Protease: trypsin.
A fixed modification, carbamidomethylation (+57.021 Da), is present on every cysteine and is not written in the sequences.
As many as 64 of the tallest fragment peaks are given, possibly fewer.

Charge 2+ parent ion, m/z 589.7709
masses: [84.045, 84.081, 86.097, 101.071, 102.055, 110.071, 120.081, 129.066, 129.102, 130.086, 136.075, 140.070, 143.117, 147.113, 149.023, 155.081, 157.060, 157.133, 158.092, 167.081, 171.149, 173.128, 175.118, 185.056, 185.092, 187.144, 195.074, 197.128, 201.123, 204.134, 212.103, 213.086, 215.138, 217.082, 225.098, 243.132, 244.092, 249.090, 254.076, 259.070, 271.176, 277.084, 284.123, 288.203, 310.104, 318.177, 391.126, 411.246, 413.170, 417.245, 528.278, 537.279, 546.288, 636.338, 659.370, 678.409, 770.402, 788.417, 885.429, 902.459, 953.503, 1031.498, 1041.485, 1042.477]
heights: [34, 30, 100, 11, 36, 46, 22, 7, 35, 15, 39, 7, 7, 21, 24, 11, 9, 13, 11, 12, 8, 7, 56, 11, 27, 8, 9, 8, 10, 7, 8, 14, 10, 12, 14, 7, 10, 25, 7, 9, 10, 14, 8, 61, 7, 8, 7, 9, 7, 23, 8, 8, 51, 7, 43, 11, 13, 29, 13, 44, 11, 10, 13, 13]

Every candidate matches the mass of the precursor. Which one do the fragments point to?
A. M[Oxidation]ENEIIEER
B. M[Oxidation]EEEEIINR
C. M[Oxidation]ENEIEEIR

M[Oxidation]ENEIEEIR, listed as C. The number of matched b and y ions is 8 for A, 4 for B and 10 for C.

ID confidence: 99%
Ion assignments:
immonium E-H2O 84.045
immonium L/I 86.097
immonium E 102.055
y1-NH3+ 158.092
y1+ 175.118
b2-CH4SO+ 213.086
int EI-CO 215.138
int EI 243.132
int EN 244.092
a2+ 249.090
y2-NH3+ 271.176
b2+ 277.084
y2+ 288.203
b3+ 391.126
y3+ 417.245
y4-H2O+ 528.278
y4+ 546.288
y5+ 659.370
y6-H2O+ 770.402
y6+ 788.417
y7-NH3+ 885.429
y7+ 902.459
y8+ 1031.498